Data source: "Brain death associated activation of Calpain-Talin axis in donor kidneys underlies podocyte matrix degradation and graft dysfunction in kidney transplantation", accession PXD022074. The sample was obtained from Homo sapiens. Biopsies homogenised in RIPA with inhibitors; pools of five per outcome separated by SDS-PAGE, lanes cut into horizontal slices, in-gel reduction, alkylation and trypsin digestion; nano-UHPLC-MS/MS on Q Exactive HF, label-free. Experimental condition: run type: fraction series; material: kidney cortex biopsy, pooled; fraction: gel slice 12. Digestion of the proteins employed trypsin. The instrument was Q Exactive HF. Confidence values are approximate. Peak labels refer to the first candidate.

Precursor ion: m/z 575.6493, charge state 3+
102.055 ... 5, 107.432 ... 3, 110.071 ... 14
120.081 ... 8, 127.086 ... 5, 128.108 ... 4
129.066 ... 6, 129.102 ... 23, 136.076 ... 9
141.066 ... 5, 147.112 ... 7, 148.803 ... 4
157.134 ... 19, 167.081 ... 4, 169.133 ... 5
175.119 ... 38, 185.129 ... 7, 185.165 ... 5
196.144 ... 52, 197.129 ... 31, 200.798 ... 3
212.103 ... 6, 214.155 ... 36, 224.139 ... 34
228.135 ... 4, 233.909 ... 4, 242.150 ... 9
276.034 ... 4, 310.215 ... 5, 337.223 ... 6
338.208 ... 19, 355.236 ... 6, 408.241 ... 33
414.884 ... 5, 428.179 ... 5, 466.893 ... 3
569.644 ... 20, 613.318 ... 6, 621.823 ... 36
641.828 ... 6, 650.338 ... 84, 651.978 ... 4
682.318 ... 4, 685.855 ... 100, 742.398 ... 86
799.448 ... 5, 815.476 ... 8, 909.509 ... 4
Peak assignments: 102.055 [immonium E], 129.066 [int(AG)], 157.134 [int(LA-CO)], 175.119 [y(1)], 185.129 [int(LA)], 212.103 [int(PN)], 214.155 [a(2)], 224.139 [b(2)-H2O], 242.150 [b(2)], 337.223 [b(3)-H2O], 338.208 [b(3)-NH3], 355.236 [b(3)], 408.241 [y(6)^2], 428.179 [int(PNTD)], 569.644 [prec-H2O^3], 613.318 [y(10)-NH3^2], 621.823 [y(10)^2], 641.828 [y(11)-NH3^2], 650.338 [y(11)^2], 685.855 [y(12)^2], 742.398 [y(13)^2], 815.476 [y(6)]
Possible peptides:
1. QLLAGPNTDLEELRR | 90%
PTMs: none; Chemical formula: C73H125N23O25; Mass error: +2.5 ppm; Share of listed intensity explained: 72%; Bonds covered: 6 of 14